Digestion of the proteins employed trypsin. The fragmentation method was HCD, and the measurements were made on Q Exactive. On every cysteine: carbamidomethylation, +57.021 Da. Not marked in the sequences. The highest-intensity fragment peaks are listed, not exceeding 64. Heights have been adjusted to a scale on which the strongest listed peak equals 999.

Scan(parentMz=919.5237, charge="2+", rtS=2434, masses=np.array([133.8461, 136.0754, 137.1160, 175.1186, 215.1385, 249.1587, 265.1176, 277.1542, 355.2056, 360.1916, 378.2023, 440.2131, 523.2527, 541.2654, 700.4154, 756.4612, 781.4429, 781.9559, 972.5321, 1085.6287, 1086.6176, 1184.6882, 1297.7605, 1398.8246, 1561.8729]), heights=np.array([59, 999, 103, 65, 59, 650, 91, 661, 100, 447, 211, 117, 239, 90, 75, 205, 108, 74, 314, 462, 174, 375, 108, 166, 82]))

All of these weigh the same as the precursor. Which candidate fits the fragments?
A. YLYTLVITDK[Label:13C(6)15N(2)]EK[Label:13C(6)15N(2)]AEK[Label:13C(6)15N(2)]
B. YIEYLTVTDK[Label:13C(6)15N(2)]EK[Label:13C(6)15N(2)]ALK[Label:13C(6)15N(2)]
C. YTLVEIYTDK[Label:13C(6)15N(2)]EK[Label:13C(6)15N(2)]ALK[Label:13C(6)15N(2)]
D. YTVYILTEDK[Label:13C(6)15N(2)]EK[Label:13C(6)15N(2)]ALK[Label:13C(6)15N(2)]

A
Per candidate, the matched b and y ions number 12 for A, 3 for B, 2 for C and 2 for D.

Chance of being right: 0.99
Labelled peaks: Imm-Y (136.0754), y1-H2O (137.1160), internal TL (215.1385), a2 (249.1587), internal YT (265.1176), b2 (277.1542), y3 (355.2056), internal LYT-H2O (360.1916), internal LYT (378.2023), b3 (440.2131), b4-H2O (523.2527), b4 (541.2654), y6 (756.4612), y13^2+ (781.4429), y8 (972.5321), y9 (1085.6287), y10 (1184.6882), y11 (1297.7605), y12 (1398.8246), y13 (1561.8729)